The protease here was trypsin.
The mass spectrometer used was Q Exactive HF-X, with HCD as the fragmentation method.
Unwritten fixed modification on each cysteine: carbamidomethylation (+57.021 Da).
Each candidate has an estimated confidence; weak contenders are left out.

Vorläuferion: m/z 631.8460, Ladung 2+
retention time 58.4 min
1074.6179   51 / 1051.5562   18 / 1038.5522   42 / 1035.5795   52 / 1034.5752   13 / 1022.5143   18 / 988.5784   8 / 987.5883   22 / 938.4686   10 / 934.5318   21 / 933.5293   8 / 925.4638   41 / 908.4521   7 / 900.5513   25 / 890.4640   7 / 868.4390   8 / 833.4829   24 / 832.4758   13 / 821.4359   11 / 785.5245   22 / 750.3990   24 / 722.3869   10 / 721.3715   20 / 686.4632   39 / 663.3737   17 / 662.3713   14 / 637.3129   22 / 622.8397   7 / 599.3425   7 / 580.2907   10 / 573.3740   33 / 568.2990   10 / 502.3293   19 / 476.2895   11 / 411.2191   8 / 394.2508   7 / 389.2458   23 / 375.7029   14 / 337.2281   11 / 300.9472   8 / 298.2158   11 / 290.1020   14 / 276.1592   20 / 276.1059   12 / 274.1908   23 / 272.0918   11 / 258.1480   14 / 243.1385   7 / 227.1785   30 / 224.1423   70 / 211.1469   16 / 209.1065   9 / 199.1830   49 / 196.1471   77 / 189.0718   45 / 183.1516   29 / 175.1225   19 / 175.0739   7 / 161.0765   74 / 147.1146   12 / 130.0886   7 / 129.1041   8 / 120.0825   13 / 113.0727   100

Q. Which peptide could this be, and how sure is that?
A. GMSSDVLALIEK
Match probability: 0.99

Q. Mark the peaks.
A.
- 129.10: y1-18
- 130.09: y1-17
- 147.11: y1
- 161.08: a2
- 189.07: b2
- 258.15: y2-18
- 272.09: internal-SSD-18
- 276.11: b3
- 276.16: y2
- 290.10: internal-SSD
- 298.22: internal-LAL
- 389.25: y3
- 502.33: y4
- 573.37: y5
- 622.84: precursor-18^2
- 785.52: y7
- 900.55: y8
- 987.59: y9
- 1074.62: y10
Probably mixed in: LLTTGLWSLTR, 2+, precursor 630.88. Ions: y1 175.12, b2 227.18, y4 476.29, y5 662.37, y7 832.48, y8 933.53, y9 1034.58